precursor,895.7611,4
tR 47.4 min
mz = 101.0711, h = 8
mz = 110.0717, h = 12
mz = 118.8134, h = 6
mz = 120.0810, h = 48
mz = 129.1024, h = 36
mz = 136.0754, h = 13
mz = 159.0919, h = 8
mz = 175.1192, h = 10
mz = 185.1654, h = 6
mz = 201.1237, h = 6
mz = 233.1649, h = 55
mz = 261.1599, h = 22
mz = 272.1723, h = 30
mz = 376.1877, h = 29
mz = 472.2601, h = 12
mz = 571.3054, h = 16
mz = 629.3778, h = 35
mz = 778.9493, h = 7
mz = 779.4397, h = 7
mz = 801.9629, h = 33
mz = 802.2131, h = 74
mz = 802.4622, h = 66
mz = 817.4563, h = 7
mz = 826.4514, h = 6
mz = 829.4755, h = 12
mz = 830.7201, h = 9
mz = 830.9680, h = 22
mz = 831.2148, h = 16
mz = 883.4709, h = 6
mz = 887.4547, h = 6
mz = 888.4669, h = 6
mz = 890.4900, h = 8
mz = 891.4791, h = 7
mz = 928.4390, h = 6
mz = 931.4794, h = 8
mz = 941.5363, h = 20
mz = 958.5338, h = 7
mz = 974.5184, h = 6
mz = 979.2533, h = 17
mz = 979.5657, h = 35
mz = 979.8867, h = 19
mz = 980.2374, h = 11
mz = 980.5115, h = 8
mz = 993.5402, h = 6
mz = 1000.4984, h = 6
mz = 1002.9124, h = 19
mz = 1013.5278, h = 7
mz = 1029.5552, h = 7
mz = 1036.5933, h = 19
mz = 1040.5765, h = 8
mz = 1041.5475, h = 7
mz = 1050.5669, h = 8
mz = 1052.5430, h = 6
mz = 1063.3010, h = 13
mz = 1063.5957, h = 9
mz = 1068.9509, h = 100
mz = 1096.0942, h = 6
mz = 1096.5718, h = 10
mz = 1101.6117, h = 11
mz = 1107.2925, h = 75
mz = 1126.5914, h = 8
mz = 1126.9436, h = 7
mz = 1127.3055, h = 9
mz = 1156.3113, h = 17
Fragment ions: 175.1192 y1 +R | 629.3778 y11++ | 778.9493 y14++ +ALD | 829.4755 y15++ +T | 941.5363 y26+++ | 1002.9124 y28+++ +AI | 1036.5933 y29+++ +T | 1068.9509 y30+++ +P | 801.9629 y30++++ | 1107.2925 y31+++ +D | 830.7201 y31++++ | 1156.3113 y32+++ +F | 261.1599 b2 +LF | 376.1877 b3 +D | 1052.5430 b10-H2O | 233.1649 a2 | 201.1237 int TV | 101.0711 immonium Q | 120.0810 immonium F | 802.2131 y30++++ iso1 | 802.4622 y30++++ iso2 | 830.9680 y31++++ iso1 | 831.2148 y31++++ iso2
ID: LFDPTAITNPRLAALAEKTALDAGIPFQLTVRR
Certainty: probable, 90%
Modifications: none; Chemical formula: C162H267N45O46; Precursor mass error: +6.0 ppm; Intensity explained: 62%; Protein match: Glutamyl aminopeptidase (Amuc_1103, B2UR44); Position in protein: 260-292; Order not fixed by the main ion series: A6-I7, T8-K18, A20-D22, A23-R32

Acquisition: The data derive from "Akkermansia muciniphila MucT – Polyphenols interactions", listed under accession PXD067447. Organism: Akkermansia muciniphila ATCC BAA-835. Protease for the digest: trypsin. Precursors were fragmented using HCD; instrument: Orbitrap Exploris 480.